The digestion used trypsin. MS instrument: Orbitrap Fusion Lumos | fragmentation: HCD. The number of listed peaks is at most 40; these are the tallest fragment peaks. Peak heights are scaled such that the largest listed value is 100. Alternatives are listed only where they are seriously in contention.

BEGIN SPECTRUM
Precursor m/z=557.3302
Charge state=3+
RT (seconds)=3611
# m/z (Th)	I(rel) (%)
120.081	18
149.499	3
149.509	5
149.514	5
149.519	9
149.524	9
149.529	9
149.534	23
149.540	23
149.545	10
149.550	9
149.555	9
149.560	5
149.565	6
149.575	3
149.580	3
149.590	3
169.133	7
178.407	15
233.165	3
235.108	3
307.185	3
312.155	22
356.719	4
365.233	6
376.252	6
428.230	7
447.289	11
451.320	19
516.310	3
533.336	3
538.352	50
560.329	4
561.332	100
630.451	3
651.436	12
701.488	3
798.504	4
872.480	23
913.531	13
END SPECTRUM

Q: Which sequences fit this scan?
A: (tmtpro)-AANPVDFLSK(tmtpro)
Posterior probability: 99%

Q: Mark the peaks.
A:
561.332	b(3)
538.352	y(2)
872.480	b(6)
312.155	PVD internal
451.320	y(1)
120.081	F immonium
913.531	y(5)
651.436	y(3)
447.289	b(2)
376.252	b(1)
798.504	y(4)
533.336	a(3)

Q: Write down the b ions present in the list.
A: b1, b2, b3 and b6.